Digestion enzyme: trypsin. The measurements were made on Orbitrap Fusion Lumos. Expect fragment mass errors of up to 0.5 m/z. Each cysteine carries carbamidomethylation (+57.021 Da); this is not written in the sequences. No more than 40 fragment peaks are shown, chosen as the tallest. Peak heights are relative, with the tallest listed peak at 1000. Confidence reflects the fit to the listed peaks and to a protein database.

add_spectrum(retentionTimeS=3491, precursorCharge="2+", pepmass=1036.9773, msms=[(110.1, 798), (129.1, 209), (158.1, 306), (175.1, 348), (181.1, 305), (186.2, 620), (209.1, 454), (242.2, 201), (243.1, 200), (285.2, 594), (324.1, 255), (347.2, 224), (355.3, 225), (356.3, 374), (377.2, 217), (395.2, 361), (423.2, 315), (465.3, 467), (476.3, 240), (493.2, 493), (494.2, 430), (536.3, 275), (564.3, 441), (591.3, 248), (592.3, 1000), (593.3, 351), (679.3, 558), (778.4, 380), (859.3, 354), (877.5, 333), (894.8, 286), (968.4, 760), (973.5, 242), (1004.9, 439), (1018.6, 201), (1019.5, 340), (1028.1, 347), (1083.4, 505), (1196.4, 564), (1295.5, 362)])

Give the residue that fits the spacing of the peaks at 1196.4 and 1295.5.
For a gap of 99.1, the match is valine (V), with residue mass 99.1.

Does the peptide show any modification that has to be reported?
No, there is none to report.

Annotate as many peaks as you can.
imm(H) 110.1, a2 158.1, y1 175.1, b2 186.2, b3 285.2, y3 347.2, b4 356.3, a5 465.3, b5-NH3 476.3, b5 493.2, a6 536.3, b6 564.3, y5 592.3, y5+i 593.3, b7 679.3, b8 778.4, b9 877.5, y16^2 894.8, y8 968.4, b10-NH3 973.5, precursor-H2O^2 1028.1, y9 1083.4, y10 1196.4, y11 1295.5

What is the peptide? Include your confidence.
* NAVAHADVVLDCTDNMATR (prob. 99%)